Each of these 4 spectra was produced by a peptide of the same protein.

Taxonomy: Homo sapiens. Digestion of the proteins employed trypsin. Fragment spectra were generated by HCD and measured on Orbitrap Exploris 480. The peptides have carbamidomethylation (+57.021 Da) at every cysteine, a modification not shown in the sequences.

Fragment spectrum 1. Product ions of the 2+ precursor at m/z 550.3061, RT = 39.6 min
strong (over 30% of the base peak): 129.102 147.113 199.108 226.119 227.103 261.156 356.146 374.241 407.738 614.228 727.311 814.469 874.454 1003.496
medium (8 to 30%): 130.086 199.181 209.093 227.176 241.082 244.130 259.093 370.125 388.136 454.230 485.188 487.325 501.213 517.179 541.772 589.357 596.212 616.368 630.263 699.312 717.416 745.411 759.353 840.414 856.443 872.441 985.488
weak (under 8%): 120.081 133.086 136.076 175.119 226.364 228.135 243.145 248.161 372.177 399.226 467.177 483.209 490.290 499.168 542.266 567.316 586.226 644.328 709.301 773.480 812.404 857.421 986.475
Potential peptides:
  GDLPQVEITK	99%
What each peak is:
129.102 → y1-H2O
407.738 → y7++
814.469 → y7
147.113 → y1
130.086 → y1-NH3
589.357 → y5
717.416 → y6
399.226 → y7-NH3++
490.290 → y4
248.161 → y2

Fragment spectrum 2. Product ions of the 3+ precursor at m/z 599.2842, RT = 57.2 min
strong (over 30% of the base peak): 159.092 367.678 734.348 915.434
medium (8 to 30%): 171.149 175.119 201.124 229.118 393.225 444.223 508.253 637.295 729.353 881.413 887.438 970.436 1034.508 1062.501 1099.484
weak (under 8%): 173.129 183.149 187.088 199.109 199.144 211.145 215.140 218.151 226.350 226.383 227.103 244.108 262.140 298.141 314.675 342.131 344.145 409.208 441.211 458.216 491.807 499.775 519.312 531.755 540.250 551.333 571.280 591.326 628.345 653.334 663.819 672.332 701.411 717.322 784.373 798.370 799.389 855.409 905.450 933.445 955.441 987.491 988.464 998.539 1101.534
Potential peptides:
  LRDGETGWFPEDFAR	98%
What each peak is:
734.348 → y6
915.434 → b8
367.678 → y6++
159.092 → Imm-W
729.353 → b7
887.438 → a8
1034.508 → a9
637.295 → y5
881.413 → y7
1062.501 → b9
508.253 → y4
393.225 → y3
175.119 → y1
441.211 → y7++
227.103 → internal PE
199.109 → internal PE-CO
672.332 → b6
571.280 → b5
458.216 → b8++
244.108 → internal GW
717.322 → y6-NH3
531.755 → b9++
342.131 → internal PED

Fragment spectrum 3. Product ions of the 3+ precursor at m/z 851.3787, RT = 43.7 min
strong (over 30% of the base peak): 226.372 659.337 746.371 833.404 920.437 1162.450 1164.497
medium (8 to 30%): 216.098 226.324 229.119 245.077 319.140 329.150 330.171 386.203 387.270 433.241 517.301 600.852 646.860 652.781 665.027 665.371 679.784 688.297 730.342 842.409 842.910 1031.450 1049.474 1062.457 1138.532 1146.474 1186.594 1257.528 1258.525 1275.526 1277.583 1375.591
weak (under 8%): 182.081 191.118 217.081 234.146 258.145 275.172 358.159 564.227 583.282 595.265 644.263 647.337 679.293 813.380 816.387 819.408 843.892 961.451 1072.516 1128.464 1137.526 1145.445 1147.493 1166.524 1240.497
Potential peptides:
  GLNTSQESDDDILDESSSPEGTQK	99%
What each peak is:
659.337 → y6
833.404 → y8
920.437 → y9
1164.497 → y11
1162.450 → b11
746.371 → y7
730.342 → b7
1049.474 → y10
1275.526 → b12
433.241 → y4
229.119 → internal DI
1277.583 → y12
245.077 → internal DE
1258.525 → b12-NH3
1257.528 → b12-H2O
330.171 → y6++
386.203 → b4
1031.450 → y10-H2O
216.098 → internal NT
258.145 → y2-NH3
217.081 → internal ES
275.172 → y2
583.282 → b6-H2O
358.159 → internal LDE

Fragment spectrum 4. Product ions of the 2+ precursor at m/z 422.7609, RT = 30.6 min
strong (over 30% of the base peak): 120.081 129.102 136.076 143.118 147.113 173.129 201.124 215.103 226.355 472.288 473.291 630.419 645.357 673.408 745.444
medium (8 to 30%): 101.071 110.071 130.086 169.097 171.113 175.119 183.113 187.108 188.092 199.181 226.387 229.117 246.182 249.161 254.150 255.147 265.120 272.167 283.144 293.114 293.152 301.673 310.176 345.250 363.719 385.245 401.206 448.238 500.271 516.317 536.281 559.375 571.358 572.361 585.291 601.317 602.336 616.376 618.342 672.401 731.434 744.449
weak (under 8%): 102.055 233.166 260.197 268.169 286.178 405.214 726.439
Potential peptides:
  VDATIVVK	99%
What each peak is:
745.444 → y7
147.113 → y1
129.102 → y1-H2O
630.419 → y6
215.103 → b2
187.108 → a2
130.086 → y1-NH3
246.182 → y2
559.375 → y5
500.271 → b5
385.245 → internal ATIV
345.250 → y3
401.206 → internal DATI
286.178 → internal ATI

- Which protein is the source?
  Rho guanine nucleotide exchange factor 16 (ARHGEF16, Q5VV41).

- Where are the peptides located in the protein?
  GLNTSQESDDDILDESSSPEGTQK (223-246), VDATIVVK (247-254), GDLPQVEITK (629-638), LRDGETGWFPEDFAR (671-685).

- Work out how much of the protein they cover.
  Out of 709 residues, 57; that is 8%.